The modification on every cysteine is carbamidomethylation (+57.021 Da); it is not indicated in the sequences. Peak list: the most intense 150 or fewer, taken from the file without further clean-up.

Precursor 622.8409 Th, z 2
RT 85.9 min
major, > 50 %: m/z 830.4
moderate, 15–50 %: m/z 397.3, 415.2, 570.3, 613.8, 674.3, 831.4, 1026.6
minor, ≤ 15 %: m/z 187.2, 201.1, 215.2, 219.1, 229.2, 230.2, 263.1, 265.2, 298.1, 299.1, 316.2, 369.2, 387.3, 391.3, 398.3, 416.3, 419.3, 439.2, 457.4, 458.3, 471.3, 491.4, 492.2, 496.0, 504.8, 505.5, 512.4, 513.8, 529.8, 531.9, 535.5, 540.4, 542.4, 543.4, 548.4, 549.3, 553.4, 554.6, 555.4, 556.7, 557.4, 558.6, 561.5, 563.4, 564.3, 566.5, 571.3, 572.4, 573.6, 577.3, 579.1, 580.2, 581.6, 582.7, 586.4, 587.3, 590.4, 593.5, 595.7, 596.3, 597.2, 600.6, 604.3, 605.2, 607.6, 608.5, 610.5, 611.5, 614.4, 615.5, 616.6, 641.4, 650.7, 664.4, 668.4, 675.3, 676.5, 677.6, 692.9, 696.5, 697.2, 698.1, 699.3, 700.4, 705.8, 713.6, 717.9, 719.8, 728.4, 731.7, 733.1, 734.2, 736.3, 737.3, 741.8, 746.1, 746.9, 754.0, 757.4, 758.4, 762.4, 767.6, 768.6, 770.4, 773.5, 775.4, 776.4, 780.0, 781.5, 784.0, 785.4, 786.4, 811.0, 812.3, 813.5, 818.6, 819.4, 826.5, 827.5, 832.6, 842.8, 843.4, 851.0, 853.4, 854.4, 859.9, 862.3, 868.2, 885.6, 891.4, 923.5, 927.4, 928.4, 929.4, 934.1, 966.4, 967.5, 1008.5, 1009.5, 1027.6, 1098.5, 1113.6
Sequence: TITVPEGQTVSL
Conf.: very high
Modified residues: none | Elemental formula: C54H93N13O20 | Calculated monoisotopic mass: 1243.6660 Da | Error: +1.0 ppm | Share of listed intensity explained: 47% | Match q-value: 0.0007 | Species: Homo sapiens
Fragment ions:
ion	m/z
a2	187.2
b2	215.2
y2	219.1
b3-18	298.1
b3	316.2
a4	387.3
b4-18	397.3
b4	415.2
b4 isotope	416.3
y4	419.3
y6	604.3
p-18^2	613.8
b6	641.4
b8	826.5
b8 isotope	827.5
y8	830.4
y8 isotope	831.4
b9	927.4
b9 isotope	928.4
b10-18	1008.5
b10	1026.6
b10 isotope	1027.6

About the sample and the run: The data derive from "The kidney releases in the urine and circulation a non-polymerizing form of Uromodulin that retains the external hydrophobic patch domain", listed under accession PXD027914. The sample was obtained from Homo sapiens. Sample details: method: Orbitrap Fusion Lumos, chymotrypsin digest, CID. Proteins were subjected to digestion with chymotrypsin. Peptides were fragmented with CID. Fragment tolerance: 0.5 m/z.